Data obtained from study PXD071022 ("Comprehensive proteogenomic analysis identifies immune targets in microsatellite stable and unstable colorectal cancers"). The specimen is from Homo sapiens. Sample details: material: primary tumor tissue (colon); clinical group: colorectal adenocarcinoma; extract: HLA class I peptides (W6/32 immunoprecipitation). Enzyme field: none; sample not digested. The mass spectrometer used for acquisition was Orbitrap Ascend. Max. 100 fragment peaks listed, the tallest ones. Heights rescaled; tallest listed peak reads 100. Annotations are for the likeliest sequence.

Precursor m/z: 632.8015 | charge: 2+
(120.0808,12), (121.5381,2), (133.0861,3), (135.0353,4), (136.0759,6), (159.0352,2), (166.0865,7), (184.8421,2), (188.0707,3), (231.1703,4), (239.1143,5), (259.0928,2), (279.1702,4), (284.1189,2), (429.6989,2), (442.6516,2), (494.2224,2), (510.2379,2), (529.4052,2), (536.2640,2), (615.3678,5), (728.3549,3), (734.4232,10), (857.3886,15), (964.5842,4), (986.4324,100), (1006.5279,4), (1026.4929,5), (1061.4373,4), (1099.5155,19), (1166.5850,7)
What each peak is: 166.0865 [y1], 279.1702 [y2], 1026.4929 [y8], 239.1143 [b2], 510.2379 [b4], 728.3549 [b6], 857.3886 [b7], 986.4324 [b8], 1099.5155 [b9], 259.0928 [EE internal], 120.0808 [F immonium]
Sequence: THDRAFEELF
Confidence: 99%
PTMs: none; Formula: C57H81N15O18; Theoretical neutral mass: 1263.5884 Da; Species: Homo sapiens; Residues the ladder does not order: T1-H2, D3-R4, A5-F6